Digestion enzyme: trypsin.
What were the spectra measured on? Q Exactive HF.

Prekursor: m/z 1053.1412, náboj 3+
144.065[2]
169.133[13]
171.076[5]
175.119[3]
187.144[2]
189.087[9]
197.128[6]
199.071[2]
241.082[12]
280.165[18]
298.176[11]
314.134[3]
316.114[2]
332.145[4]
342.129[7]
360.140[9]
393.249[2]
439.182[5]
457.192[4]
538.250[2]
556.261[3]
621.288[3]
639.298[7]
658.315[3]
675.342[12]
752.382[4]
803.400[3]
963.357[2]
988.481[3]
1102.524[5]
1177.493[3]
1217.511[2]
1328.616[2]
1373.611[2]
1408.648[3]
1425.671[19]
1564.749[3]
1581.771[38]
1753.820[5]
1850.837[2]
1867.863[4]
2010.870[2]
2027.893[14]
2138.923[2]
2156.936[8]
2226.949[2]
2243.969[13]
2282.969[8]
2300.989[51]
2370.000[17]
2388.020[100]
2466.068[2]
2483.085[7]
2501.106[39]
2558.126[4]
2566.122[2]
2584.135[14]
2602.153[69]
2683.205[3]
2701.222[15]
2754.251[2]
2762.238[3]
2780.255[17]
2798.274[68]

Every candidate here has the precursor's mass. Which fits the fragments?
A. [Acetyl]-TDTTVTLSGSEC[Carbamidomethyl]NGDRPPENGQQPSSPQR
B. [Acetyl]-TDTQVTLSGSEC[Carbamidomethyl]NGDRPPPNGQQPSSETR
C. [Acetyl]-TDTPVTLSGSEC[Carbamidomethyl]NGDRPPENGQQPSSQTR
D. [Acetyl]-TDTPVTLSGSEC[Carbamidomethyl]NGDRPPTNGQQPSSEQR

C; [Acetyl]-TDTPVTLSGSEC[Carbamidomethyl]NGDRPPENGQQPSSQTR.

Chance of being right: 0.99
Peak labels: [(144.065, "b1"), (169.133, "internal PV-CO"), (175.119, "y1"), (197.128, "internal PV"), (241.082, "b2-H2O"), (280.165, "internal TPV-H2O"), (298.176, "internal TPV"), (314.134, "internal DTP"), (332.145, "a3"), (342.129, "b3-H2O"), (360.140, "b3"), (439.182, "b4-H2O"), (457.192, "b4"), (538.250, "b5-H2O"), (556.261, "b5"), (639.298, "b6-H2O"), (658.315, "y6-NH3"), (675.342, "y6"), (752.382, "b7-H2O"), (803.400, "y7"), (988.481, "y9"), (1102.524, "y10"), (1328.616, "y12"), (1408.648, "y13-NH3"), (1425.671, "y13"), (1564.749, "y14-NH3"), (1581.771, "y14"), (1753.820, "y16"), (1850.837, "y17-NH3"), (1867.863, "y17"), (2010.870, "y18-NH3"), (2027.893, "y18"), (2138.923, "y19-H2O"), (2156.936, "y19"), (2226.949, "b21"), (2243.969, "y20"), (2282.969, "y21-H2O"), (2300.989, "y21"), (2370.000, "y22-H2O"), (2388.020, "y22"), (2483.085, "b23"), (2501.106, "y23"), (2584.135, "y24-H2O"), (2602.153, "y24"), (2683.205, "y25-H2O"), (2701.222, "y25"), (2780.255, "y26-H2O"), (2798.274, "y26")]